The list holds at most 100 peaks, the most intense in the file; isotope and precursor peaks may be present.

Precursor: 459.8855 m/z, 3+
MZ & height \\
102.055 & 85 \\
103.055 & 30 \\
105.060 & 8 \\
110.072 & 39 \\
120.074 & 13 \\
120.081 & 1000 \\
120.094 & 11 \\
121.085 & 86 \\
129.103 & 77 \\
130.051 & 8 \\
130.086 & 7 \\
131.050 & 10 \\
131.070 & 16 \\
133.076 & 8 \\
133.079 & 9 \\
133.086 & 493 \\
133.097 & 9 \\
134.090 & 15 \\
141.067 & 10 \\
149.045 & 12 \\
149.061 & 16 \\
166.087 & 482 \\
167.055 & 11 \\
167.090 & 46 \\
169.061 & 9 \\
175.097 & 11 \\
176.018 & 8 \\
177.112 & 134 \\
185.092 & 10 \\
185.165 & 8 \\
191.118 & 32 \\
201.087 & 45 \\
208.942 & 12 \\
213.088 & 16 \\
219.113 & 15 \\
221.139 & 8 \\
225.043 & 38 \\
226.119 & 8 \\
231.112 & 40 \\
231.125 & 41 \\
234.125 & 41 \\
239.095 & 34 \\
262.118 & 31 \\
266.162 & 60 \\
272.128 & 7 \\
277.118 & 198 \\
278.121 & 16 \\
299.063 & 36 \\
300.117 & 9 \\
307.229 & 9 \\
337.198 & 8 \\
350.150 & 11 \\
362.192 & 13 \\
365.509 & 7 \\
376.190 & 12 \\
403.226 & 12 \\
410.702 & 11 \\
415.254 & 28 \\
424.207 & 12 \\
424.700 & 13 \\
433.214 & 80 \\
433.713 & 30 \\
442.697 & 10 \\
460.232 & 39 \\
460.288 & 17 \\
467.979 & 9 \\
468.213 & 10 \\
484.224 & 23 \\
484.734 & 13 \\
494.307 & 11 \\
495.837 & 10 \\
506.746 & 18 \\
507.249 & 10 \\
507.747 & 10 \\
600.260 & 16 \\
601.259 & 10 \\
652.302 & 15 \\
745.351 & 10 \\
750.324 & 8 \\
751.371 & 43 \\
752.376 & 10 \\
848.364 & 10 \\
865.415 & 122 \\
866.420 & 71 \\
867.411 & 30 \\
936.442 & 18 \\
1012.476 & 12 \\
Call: KHPDSSVNFAEF
ID confidence: 99%
Modifications: none; Error: -1.0 ppm; Intensity explained: 66%; Cleavages seen: 6 of 11; Peptide ends: one end was not made by the enzyme
Explained peaks:
102.055 → E immonium
110.072 → H immonium
120.081 → F immonium
121.085 → F immonium iso1
166.087 → y1
167.090 → y1 iso1
185.092 → int. PD-CO
191.118 → int. FA-CO
201.087 → int. AE
213.088 → int. PD
219.113 → int. FA
231.112 → b4-NH3++
234.125 → int. NF-CO
262.118 → int. NF
266.162 → b2
277.118 → y2-H2O
278.121 → y2-H2O iso1
300.117 → int. PDS
376.190 → b7++
424.207 → b8-H2O++
424.700 → b8-NH3++
433.214 → b8++
433.713 → b8++ iso1
506.746 → b9++
507.249 → b9++ iso1
507.747 → b9++ iso2
600.260 → int. PDSSVN
601.259 → int. PDSSVN iso1
652.302 → b6
751.371 → b7
752.376 → b7 iso1
865.415 → b8
866.420 → b8 iso1
1012.476 → b9

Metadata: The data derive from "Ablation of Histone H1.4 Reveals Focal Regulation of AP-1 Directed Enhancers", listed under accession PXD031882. Species: Homo sapiens. Proteins were cut into peptides with trypsin. Instrument used: Q Exactive. Fragmentation used: HCD.